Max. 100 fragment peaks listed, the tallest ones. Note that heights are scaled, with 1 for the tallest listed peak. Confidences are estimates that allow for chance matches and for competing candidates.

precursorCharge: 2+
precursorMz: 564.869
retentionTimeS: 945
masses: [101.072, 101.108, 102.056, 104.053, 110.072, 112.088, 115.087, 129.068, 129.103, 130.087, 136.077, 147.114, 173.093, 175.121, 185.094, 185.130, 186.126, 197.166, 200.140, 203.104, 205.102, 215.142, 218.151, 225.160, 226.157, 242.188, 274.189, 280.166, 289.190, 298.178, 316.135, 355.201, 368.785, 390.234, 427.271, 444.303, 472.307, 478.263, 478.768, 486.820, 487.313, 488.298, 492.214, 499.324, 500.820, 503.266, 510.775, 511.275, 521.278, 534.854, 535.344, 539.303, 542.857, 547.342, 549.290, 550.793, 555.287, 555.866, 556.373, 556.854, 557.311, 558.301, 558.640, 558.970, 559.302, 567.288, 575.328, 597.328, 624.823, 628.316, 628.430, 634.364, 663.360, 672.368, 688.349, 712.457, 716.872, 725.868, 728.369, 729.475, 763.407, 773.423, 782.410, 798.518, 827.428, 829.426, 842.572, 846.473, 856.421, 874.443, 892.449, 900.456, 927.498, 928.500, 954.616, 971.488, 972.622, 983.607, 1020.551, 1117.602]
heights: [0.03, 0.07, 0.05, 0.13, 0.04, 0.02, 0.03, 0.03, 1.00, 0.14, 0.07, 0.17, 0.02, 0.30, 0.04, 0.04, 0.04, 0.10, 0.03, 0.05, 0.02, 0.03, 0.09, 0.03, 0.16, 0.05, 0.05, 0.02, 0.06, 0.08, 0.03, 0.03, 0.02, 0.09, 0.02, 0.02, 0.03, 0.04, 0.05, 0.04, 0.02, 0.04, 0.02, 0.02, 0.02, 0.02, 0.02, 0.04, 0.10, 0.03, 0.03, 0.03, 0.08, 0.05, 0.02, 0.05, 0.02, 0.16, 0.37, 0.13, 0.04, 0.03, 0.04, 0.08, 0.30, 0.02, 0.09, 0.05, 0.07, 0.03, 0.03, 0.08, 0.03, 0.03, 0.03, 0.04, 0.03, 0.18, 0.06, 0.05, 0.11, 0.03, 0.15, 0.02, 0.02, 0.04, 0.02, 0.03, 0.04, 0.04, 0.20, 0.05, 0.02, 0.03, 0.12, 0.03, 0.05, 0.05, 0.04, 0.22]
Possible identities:
* KGTLTALLRR (confidence 90%)
PTMs: none | Theoretical neutral mass: 1127.7139 Da | Share of listed intensity explained: 14% | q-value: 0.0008 | Protein: Phenylalanine--tRNA ligase alpha subunit (pheS, A0A8S0WVZ3) | Position in protein: 39-48 | Residues whose order the peaks leave open: A6-L7
Peak labels: y1 175.121, y3 444.303, y5 628.430, y6 729.475, y7 842.572, y8 2+ 472.307, y9 2+ 500.820, b2 186.126, b8 798.518, b9 954.616, y3-NH3 427.271, y6-NH3 712.457, y9-NH3 983.607, a1 101.108, p-H2O 2+ 555.866, immonium R-NH3 112.088
Likely also present: KLTTMPKEELMTAAK [z=3] - y1 147.114, y2 218.151, b2 242.188, y3 289.190, y5 521.278, b5 575.328, y6 634.364, y7 763.407, y8 892.449, y9 1020.551, y10 1117.602

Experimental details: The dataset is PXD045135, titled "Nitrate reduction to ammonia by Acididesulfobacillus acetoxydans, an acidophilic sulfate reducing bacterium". Taxon: Acididesulfobacillus acetoxydans. Recorded for this sample: strain: DSM 29876; material: cells; medium: anoxic basal medium with glycerol and yeast extract; time: mid-exponential phase; treatment: sulfate as electron acceptor (20 mM sulfate). Proteins were subjected to digestion with trypsin. Acquisition details: instrument Orbitrap Exploris 480, fragmentation HCD.